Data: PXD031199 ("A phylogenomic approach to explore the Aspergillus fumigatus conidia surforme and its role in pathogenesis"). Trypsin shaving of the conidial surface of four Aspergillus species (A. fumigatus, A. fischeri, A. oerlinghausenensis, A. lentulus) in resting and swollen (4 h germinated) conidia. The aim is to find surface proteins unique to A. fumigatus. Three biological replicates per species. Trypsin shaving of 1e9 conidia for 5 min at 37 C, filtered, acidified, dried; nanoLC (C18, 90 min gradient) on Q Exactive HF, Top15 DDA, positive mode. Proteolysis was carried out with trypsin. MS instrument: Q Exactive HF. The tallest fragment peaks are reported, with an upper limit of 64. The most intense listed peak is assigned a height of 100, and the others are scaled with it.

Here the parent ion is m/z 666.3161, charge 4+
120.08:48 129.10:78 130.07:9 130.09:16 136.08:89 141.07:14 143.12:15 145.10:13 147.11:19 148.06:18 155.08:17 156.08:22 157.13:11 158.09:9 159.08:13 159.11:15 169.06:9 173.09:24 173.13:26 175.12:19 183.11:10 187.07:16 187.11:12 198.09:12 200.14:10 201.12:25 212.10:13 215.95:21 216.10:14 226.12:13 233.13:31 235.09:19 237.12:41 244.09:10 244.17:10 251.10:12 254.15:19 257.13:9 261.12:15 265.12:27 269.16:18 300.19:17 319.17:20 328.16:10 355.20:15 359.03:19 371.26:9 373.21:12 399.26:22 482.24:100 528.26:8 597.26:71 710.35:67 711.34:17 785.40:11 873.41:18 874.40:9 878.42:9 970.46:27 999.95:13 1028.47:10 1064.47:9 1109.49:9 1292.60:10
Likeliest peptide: ATVTYEGGETSQRPSQPYIDYGSR - 90%
Mods: none | Calculated mass: 2661.2307 Da | Error: +1.7 ppm | Explained intensity: 60% | Bonds covered: 9 of 23 | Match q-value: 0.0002 | Protein match: Laccase abr2 (abr2, E9RBR0) | Measured neutral mass: 2661.235 Da
Annotation: immonium Y (136.08), a2 (145.10), b2-H2O (155.08), y1-NH3 (158.09), EG-CO internal (159.08), EG-H2O internal (169.06), b2 (173.09), TV-CO internal (173.13), y1 (175.12), TV-H2O internal (183.11), EG internal (187.07), SQ-H2O internal (198.09), TV internal (201.12), SQ internal (216.10), QP internal (226.12), PY-CO internal (233.13), TY-CO internal (237.12), EGG internal (244.09), a3 (244.17), b3-H2O (254.15), PY internal (261.12), TY internal (265.12), y3 (319.17), b4-H2O (355.20), b4 (373.21), y4 (482.24), y5 (597.26), y6 (710.35), y12-NH3²⁺ (711.34), y7 (873.41), y8 (970.46)